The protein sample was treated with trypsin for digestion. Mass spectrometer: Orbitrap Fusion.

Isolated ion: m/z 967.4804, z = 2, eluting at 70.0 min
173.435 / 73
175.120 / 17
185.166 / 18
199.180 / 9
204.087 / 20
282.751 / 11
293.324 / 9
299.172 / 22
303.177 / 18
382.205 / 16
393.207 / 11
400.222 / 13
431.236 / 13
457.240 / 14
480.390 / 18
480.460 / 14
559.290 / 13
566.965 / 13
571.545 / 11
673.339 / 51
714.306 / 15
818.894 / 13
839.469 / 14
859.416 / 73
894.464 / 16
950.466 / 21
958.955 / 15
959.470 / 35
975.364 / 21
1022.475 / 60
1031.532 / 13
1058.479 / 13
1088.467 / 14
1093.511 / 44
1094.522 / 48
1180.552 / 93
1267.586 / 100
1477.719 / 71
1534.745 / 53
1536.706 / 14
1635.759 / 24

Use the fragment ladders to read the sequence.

Neutral mass 1932.946 Da (precursor m/z 967.4804, 2+).

y ladder from the C-terminus, baseline water + proton = 19.018:
y1 175.120: +156.102 = R
y2 303.177: +128.057 = Q
y3 431.236: +128.059 = Q
y4 559.290: +128.054 = Q
y5 673.339: +114.049 = N
y6 859.416: +186.077 = W
y7 1022.475: +163.059 = Y
y8 1093.511: +71.036 = A
y9 1180.552: +87.041 = S
y10 1267.586: +87.034 = S
y12 1477.719: +210.133 = a gap, perhaps L/I + P
y13 1534.745: +57.026 = G
From: last y ion; to: whole peptide (MH+); difference: 399.21 = an open gap

The b ladder begins at 1.007 (a proton) and is read from the N-terminus:
b(n) 299.172: +298.165 = an open gap
b(n) 400.222: +101.050 = T
b(n) 457.240: +57.018 = G

That gives <gap 298.165>TG<gap 210.133>SSAYWNQQQR; these steps do not settle the rest.

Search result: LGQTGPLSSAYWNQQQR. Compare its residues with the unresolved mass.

Gap 298.165 -> LGQ (298.164)
Gap 210.133 -> PL (210.137)
Its calculated mass is 1932.944 Da, and the precursor gives 1932.946.

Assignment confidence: confident, 99%
Ions assigned: 175.12 [y1], 299.17 [b3], 303.18 [y2], 382.21 [b4-H2O], 400.22 [b4], 431.24 [y3], 457.24 [b5], 559.29 [y4], 673.34 [y5], 859.42 [y6], 894.46 [b10-H2O], 958.96 [p-NH3++], 1022.48 [y7], 1093.51 [y8], 1094.52 [y8 M+1], 1180.55 [y9], 1267.59 [y10], 1477.72 [y12], 1534.75 [y13], 1635.76 [y14]